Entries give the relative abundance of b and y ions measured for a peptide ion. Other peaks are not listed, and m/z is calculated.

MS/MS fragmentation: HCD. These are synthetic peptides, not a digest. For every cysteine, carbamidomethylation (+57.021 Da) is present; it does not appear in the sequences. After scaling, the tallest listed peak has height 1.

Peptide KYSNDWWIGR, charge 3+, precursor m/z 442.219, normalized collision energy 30
<peaks>
173.116 0.019 = y3^2
175.119 0.211 = y1
232.140 0.372 = y2
266.156 0.010 = y4^2
292.166 0.046 = b2
345.224 1.000 = y3
379.198 0.042 = b3
397.677 0.011 = b6^2
493.241 0.046 = b4
531.304 0.958 = y4
608.267 0.390 = b5
717.383 0.048 = y5
794.347 0.163 = b6
980.426 0.017 = b7
</peaks>

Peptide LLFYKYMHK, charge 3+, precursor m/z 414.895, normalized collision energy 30
<peaks>
147.113 0.618 = y1
227.175 0.474 = b2
284.172 0.418 = y2
353.689 0.081 = y5^2
435.221 0.521 = y6^2
508.755 0.904 = y7^2
565.297 0.434 = y8^2
578.276 0.857 = y4
706.370 1.000 = y5
869.434 0.734 = y6
1016.502 0.057 = y7
</peaks>

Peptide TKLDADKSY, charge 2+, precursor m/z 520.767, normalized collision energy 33
<peaks>
182.081 0.247 = y1
230.150 0.651 = b2
269.113 0.246 = y2
343.234 0.265 = b3
397.208 0.196 = y3
430.230 0.031 = b8^2
458.261 0.100 = b4
470.243 0.280 = y8^2
512.235 0.136 = y4
529.298 0.038 = b5
583.272 0.271 = y5
644.325 0.113 = b6
698.299 0.503 = y6
772.420 0.147 = b7
811.383 1.000 = y7
859.452 0.040 = b8
939.478 0.012 = y8
</peaks>

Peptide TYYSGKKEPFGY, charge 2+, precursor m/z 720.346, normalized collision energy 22
<peaks>
182.081 0.022 = y1
265.118 0.402 = b2
428.182 0.104 = b3
483.224 0.205 = y4
506.759 0.050 = y9^2
515.214 0.053 = b4
588.290 1.000 = y10^2
601.298 0.188 = b10^2
612.266 0.040 = y5
629.809 0.103 = b11^2
669.822 0.161 = y11^2
740.361 0.083 = y6
828.425 0.045 = b7
868.456 0.044 = y7
925.478 0.123 = y8
957.468 0.210 = b8
1012.510 0.378 = y9
1175.573 0.337 = y10
</peaks>

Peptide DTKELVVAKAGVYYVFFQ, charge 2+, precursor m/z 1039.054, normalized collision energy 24
<peaks>
147.076 0.315 = y1
294.145 0.510 = y2
441.213 0.368 = y3
474.219 0.127 = b4
540.282 0.186 = y4
587.304 0.166 = b5
686.372 0.453 = b6
703.345 0.131 = y5
769.417 0.206 = b14^2
785.440 0.429 = b7
818.951 0.606 = b15^2
856.477 0.375 = b8
866.408 0.120 = y6
892.485 1.000 = b16^2
966.019 0.825 = b17^2
981.540 0.155 = y17^2
984.572 0.111 = b9
1055.609 0.150 = b10
1093.535 0.058 = y9
1112.631 0.061 = b11
1211.699 0.241 = b12
1221.630 0.202 = y10
1292.667 0.303 = y11
1374.763 0.222 = b13
1391.736 0.286 = y12
1490.804 0.113 = y13
1537.826 0.252 = b14
1603.888 0.075 = y14
1636.895 0.497 = b15
1732.931 0.058 = y15
1783.963 0.172 = b16
</peaks>

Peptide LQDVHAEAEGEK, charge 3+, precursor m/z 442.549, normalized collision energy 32
<peaks>
147.113 0.317 = y1
231.613 0.006 = y4^2
242.150 0.114 = b2
267.132 0.003 = y5^2
276.155 0.053 = y2
297.156 0.062 = b5^2
331.653 0.009 = y6^2
332.674 0.005 = b6^2
333.177 0.337 = y3
357.177 0.057 = b3
367.172 0.007 = y7^2
397.196 0.007 = b7^2
432.714 0.005 = b8^2
435.701 1.000 = y8^2
456.245 0.010 = b4
462.219 0.130 = y4
485.235 0.226 = y9^2
497.235 0.006 = b9^2
533.257 0.240 = y5
542.749 0.276 = y10^2
590.267 0.013 = b11^2
593.304 0.013 = b5
606.778 0.109 = y11^2
662.299 0.243 = y6
733.336 0.574 = y7
793.384 0.006 = b7
870.395 0.187 = y8
969.464 0.039 = y9
1084.491 0.011 = y10
</peaks>

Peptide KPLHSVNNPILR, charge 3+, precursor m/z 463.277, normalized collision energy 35
<peaks>
175.119 0.289 = y1
226.155 0.029 = b2
238.653 0.071 = b4^2
249.674 0.294 = y4^2
282.169 0.080 = b5^2
288.203 0.267 = y2
331.703 0.022 = b6^2
339.239 0.032 = b3
388.724 0.079 = b7^2
401.287 0.240 = y3
445.746 0.059 = b8^2
476.298 0.125 = b4
494.272 0.013 = b9^2
498.340 1.000 = y4
525.296 0.098 = y9^2
563.330 0.102 = b5
581.838 0.011 = y10^2
612.383 0.152 = y5
630.365 0.037 = y11^2
662.398 0.050 = b6
726.426 0.220 = y6
776.441 0.081 = b7
825.494 0.053 = y7
890.484 0.043 = b8
912.526 0.122 = y8
1049.585 0.020 = y9
</peaks>

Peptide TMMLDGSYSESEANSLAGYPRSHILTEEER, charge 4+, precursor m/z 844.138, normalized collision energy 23
<peaks>
175.119 0.107 = y1
233.095 0.921 = b2
304.162 0.083 = y2
364.136 0.489 = b3
477.220 0.151 = b4
592.247 0.106 = b5
649.268 0.064 = b6
683.857 0.265 = y11^2
753.705 0.064 = y20^3
765.389 0.117 = y12^2
776.378 0.091 = y6
793.900 0.799 = y13^2
825.730 0.165 = y22^3
829.418 1.000 = y14^2
880.084 0.144 = y23^3
885.960 0.406 = y15^2
889.463 0.075 = y7
909.095 0.046 = y24^3
928.102 0.127 = y25^3
929.476 0.362 = y16^2
966.444 0.335 = y26^3
986.498 0.424 = y17^2
1004.139 0.203 = y27^3
1022.016 0.454 = y18^2
1047.819 0.245 = y28^3
1086.538 0.217 = y19^2
1130.054 0.465 = y20^2
1194.575 0.248 = y21^2
1238.091 0.272 = y22^2
1319.623 0.165 = y23^2
1449.163 0.052 = y26^2
</peaks>